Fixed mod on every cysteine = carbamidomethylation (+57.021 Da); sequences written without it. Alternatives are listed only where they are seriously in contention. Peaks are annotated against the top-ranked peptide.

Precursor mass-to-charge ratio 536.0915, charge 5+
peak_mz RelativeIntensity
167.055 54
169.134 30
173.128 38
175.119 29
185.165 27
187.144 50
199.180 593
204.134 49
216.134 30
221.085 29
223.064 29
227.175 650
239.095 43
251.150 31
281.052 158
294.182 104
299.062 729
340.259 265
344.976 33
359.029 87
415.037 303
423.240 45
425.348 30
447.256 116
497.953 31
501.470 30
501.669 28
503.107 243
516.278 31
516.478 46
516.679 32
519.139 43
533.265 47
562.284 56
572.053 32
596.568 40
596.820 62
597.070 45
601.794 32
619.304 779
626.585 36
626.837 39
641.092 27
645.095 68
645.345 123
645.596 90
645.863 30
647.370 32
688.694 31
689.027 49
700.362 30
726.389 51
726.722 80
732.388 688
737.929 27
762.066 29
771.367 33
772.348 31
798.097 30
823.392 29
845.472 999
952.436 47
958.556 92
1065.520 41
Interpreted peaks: 294.182 = y2 +FK, 823.392 = y6, 952.436 = y7 +E, 1065.520 = y8 +L, 533.265 = y8^2+, 601.794 = y9^2+ +H, 688.694 = y17^3+, 726.389 = y18^3+ +I, 798.097 = y20^3+ +SK, 516.278 = y22^5+ +GQ, 645.863 = b12^2+, 737.929 = b14^2+ +LA, 516.478 = y22^5+ iso1, 516.679 = y22^5+ iso2, 689.027 = y17^3+ iso1, 726.722 = y18^3+ iso1
Putative peptide: VGQSKIFFRAGVLAHLEEERDFK
Match confidence: 90%
Elemental formula: C122H190N34O34; Calculated monoisotopic mass: 2675.4184 Da; Mass error: +1.0 ppm; Explained intensity: 9%; Backbone bonds with an ion: 10 of 22; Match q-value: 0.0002; Measured neutral mass: 2675.421 Da; Residues whose order the peaks leave open: G2-Q3, S4-K5, F7-V12, L13-A14, E18-D21, F22-K23

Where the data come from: Biological source: Drosophila melanogaster. Sample conditions: material: ovary; genotype: transgenic Zucchini-TurboID; treatment: bait: Zucchini-TurboID; extract: streptavidin-enriched biotinylated peptides. The digestion used trypsin. Mass spectrometer Orbitrap Eclipse, fragmentation HCD.